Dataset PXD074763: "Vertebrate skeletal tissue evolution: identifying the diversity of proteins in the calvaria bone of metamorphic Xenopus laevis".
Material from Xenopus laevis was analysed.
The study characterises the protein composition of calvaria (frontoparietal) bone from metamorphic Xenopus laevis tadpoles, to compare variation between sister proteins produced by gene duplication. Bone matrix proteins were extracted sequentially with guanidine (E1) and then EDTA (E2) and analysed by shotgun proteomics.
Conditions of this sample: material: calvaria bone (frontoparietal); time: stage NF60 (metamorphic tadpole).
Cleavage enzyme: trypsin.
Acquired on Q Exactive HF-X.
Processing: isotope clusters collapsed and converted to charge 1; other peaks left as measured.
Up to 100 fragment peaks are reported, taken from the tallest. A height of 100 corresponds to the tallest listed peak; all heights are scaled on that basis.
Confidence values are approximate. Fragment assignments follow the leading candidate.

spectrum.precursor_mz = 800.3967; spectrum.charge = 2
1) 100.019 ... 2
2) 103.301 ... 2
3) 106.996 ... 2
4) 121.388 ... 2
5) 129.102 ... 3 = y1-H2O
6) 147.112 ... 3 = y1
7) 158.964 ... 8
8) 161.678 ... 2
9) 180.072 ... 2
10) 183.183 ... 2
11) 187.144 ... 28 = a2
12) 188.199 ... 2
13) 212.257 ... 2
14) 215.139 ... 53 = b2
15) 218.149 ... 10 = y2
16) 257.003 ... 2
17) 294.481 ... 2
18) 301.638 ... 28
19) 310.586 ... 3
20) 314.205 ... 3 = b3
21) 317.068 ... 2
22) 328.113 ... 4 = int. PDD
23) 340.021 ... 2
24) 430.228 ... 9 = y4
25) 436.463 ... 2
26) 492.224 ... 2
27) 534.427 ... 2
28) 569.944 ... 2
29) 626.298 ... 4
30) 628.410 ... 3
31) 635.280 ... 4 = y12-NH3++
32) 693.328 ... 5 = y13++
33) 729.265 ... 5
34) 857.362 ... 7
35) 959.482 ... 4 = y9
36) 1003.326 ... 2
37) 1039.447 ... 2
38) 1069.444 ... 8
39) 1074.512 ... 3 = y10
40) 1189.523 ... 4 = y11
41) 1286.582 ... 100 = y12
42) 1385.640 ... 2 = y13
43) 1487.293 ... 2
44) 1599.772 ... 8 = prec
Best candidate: TIVPDDSENAKPDAK
How sure: 99%
Calculated monoisotopic mass: 1598.7788 Da
Mass error: +0.0 ppm
Bonds covered: 8 of 14
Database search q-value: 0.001
Protein: Snake toxin/toxin-like domain-containing protein (XELAEV_18045668mg, A0A974C165)
Location: 56-70
Protein's organism: Xenopus laevis
Observed mass: 1598.779 Da
Cleavage: one end was not made by the enzyme
Stretches of unproven order: T1-I2, S7-K11, P12-D13